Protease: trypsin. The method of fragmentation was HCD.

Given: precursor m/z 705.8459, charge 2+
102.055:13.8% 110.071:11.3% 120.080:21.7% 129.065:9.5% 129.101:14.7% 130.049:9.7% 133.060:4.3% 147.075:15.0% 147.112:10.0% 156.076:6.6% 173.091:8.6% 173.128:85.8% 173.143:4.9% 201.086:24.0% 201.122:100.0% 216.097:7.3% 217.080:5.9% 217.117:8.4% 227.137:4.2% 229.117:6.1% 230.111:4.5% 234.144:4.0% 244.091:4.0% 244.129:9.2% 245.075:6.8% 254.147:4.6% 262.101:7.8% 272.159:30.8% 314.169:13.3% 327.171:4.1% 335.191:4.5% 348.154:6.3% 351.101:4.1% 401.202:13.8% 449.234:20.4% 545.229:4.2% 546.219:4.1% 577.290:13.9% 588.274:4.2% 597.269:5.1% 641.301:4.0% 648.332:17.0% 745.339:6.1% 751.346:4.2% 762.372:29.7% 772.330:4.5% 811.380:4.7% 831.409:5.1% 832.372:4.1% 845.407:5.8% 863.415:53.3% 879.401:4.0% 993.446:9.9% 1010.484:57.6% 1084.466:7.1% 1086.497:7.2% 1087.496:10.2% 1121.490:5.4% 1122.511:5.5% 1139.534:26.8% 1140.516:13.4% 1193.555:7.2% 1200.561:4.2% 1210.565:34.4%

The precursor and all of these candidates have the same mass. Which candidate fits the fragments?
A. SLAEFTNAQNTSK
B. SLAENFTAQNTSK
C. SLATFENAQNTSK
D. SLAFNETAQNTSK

A

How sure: 0.99
Ion assignments: y1 at 147.112; y2 at 234.144; y3 at 335.191; y4 at 449.234; y5 at 577.290; y6 at 648.332; y7 at 762.372; y8 at 863.415; y9 at 1010.484; y10 at 1139.534; y11 at 1210.565; b2 at 201.122; b3 at 272.159; b4 at 401.202; y1-18 at 129.101; y2-17 at 217.117; y8-18 at 845.407; y10-17 at 1122.511; y11-17^2 at 597.269; b3-18 at 254.147; a2 at 173.128; int(AE-28) at 173.091; int(AE) at 201.086; int(TN) at 216.097; int(LAE) at 314.169; int(AEF) at 348.154; immonium E at 102.055; immonium F at 120.080